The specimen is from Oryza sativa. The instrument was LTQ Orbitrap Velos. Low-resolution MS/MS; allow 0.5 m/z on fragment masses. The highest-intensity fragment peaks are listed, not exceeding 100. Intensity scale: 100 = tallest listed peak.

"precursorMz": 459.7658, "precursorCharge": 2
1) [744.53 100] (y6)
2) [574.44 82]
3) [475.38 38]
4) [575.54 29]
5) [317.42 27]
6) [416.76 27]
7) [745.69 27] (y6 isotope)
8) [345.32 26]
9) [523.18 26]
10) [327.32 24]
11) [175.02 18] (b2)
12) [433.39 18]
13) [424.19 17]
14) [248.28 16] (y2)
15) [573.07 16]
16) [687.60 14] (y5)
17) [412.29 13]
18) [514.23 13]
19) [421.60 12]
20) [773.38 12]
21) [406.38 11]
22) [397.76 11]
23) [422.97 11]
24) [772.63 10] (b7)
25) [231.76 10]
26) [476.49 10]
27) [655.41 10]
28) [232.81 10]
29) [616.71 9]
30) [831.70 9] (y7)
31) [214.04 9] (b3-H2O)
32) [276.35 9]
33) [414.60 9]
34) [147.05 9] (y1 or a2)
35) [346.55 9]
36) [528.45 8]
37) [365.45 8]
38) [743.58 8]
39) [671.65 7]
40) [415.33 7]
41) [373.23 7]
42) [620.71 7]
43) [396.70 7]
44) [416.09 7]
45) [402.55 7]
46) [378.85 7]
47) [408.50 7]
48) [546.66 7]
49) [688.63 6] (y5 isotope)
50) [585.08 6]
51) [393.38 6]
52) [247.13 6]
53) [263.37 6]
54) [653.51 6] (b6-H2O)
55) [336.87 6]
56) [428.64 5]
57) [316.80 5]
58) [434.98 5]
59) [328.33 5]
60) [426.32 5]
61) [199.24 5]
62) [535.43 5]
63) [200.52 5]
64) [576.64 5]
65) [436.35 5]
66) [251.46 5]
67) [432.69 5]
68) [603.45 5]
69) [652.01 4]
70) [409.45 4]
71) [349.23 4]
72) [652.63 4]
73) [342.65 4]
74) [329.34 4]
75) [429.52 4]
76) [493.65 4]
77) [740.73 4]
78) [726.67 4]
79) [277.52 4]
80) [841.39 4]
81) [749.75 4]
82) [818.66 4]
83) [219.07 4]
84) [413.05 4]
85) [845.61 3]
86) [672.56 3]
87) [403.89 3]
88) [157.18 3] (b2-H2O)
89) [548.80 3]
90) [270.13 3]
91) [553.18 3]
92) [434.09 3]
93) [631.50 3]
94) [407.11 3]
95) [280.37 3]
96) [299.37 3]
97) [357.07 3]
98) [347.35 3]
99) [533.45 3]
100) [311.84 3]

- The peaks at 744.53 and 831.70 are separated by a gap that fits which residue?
  A gap of 87.17 fits serine (S), residue mass 87.03.

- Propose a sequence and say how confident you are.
  SSGK[Acetyl]K[Acetyl]VTK
Match confidence: 0.99

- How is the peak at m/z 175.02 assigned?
  m/z 175.02 is b2: the first 2 residues (SS), charge 1+.

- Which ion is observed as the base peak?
  The peak at m/z 744.53 belongs to y6, i.e. the last 6 residues (GKKVTK), charge 1+.

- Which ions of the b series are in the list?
  b2 and b7.